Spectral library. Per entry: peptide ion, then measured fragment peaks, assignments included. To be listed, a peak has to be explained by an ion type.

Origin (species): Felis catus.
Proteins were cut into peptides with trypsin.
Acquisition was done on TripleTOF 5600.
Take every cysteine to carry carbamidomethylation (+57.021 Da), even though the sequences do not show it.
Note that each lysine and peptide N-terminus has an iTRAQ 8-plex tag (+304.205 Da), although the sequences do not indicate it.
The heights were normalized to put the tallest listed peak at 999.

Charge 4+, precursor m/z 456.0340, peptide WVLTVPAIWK
{918.570, 104} y5
{804.504, 109} b4
{786.479, 367} b4-H2O
{750.485, 110} y3
{703.438, 231} b3
{637.395, 483} y2
{620.367, 109} y2-NH3
{590.366, 568} b2
{562.365, 154} a2
{491.291, 999} b1
{463.290, 231} a1
{451.314, 496} y1
{305.211, 180} whole tag
{197.126, 213} VP internal
{169.097, 516} PA internal
{159.091, 806} imm(W)
{141.102, 318} PA-CO internal
Match probability: 99%

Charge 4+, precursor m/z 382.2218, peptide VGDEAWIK
{776.420, 116} b5
{705.380, 264} b4
{576.323, 414} b3
{461.295, 141} b2
{404.283, 108} b1
{159.090, 999} imm(W)
Match probability: 95%

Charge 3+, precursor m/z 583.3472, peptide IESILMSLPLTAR
{1001.577, 79} y9
{888.491, 215} y8
{860.534, 219} b5
{757.444, 323} y7
{747.445, 388} b4
{729.436, 156} b4-H2O
{670.421, 110} y6
{634.381, 412} b3
{616.357, 536} b3-H2O
{557.342, 999} y5
{547.335, 506} b2
{540.317, 124} y5-NH3
{460.289, 148} y4
{418.295, 413} b1
{347.203, 87} y3
{330.180, 136} y3-NH3
{312.191, 132} PLT internal
{211.142, 136} LP internal
{183.149, 190} LP-CO internal
{175.119, 267} y1
Match probability: 99%